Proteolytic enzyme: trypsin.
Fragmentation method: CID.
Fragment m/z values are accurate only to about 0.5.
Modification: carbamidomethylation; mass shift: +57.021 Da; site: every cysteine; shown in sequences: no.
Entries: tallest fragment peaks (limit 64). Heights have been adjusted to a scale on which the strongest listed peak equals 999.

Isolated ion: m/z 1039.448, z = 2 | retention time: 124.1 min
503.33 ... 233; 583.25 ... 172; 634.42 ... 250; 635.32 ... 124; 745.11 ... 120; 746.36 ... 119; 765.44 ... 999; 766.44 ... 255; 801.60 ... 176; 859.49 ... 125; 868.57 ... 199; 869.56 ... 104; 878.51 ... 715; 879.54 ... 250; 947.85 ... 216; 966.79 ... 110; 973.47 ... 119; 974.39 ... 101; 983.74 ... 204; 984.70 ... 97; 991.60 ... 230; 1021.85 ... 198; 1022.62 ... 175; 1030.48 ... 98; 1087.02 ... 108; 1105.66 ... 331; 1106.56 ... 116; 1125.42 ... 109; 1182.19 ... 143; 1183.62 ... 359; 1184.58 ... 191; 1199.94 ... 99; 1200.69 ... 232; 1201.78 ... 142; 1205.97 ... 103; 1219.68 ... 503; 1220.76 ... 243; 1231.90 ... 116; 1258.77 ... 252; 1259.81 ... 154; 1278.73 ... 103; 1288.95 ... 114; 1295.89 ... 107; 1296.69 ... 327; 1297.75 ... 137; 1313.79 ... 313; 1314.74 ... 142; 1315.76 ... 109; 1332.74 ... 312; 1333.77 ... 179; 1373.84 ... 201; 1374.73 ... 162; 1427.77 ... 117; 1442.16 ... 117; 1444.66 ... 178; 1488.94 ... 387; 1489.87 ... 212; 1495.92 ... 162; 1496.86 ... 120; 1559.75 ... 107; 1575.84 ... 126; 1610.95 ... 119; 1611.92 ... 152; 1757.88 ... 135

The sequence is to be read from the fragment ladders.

For precursor m/z 1039.448 and charge 2+: neutral mass 2076.881 Da.

y ions: C-terminus first, starting mass water plus a proton (19.018):
y? 503.33: +484.31 = residues not identified by this step
y? 634.42: +131.09 = M
y? 765.44: +131.02 = M
y? 878.51: +113.07 = L/I
y? 991.60: +113.09 = L/I
y? 1105.66: +114.06 = N
y? 1219.68: +114.02 = N
y? 1332.74: +113.06 = L/I
y? 1495.92: +163.18 = Y
y? 1610.95: +115.03 = D
y? 1757.88: +146.93 = F
The whole peptide (MH+) lies 320.01 above the last y ion, matching a gap consistent with C(+57.02) + C(+57.02)

b ions, from the N-terminus, starting at a proton (1.007):
b? 583.25: +582.24 = residues not identified by this step
b? 746.36: +163.11 = Y
b? 859.49: +113.13 = L/I
b? 973.47: +113.98 = N
b? 1200.69: +227.22 = tentatively A + R, or K/Q + V, or L/I + N, order unknown
b? 1313.79: +113.10 = L/I
b? 1444.66: +130.87 = M
b? 1575.84: +131.18 = M
Step from the last b ion to MH+ less water: 484.04 = residues not identified by this step

Together the steps give {320.01}FDYLNNLLMM{484.31}, with each open stretch written as its mass. Any L could be I.

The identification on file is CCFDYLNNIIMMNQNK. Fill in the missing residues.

C(cam)C(cam) weighs 320.061, for the gap of 320.01.
NQNK weighs 484.239, for the gap of 484.31.
Peptide mass: 2076.889 Da (calculated).

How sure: 99%
Labelled peaks: 503.33 [y4] | 583.25 [b4] | 634.42 [y5] | 635.32 [y5 M+1] | 746.36 [b5] | 765.44 [y6] | 766.44 [y6 M+1] | 859.49 [b6] | 878.51 [y7] | 973.47 [b7] | 991.60 [y8] | 1030.48 [precursor-H2O(2+)] | 1105.66 [y9] | 1106.56 [y9 M+1] | 1183.62 [b9-NH3] | 1184.58 [b9-NH3 M+1] | 1200.69 [b9] | 1201.78 [b9 M+1] | 1219.68 [y10] | 1220.76 [y10 M+1] | 1296.69 [b10-NH3] | 1297.75 [b10-NH3 M+1] | 1313.79 [b10] | 1314.74 [b10 M+1] | 1332.74 [y11] | 1333.77 [y11 M+1] | 1444.66 [b11] | 1495.92 [y12] | 1496.86 [y12 M+1] | 1575.84 [b12] | 1610.95 [y13] | 1757.88 [y14]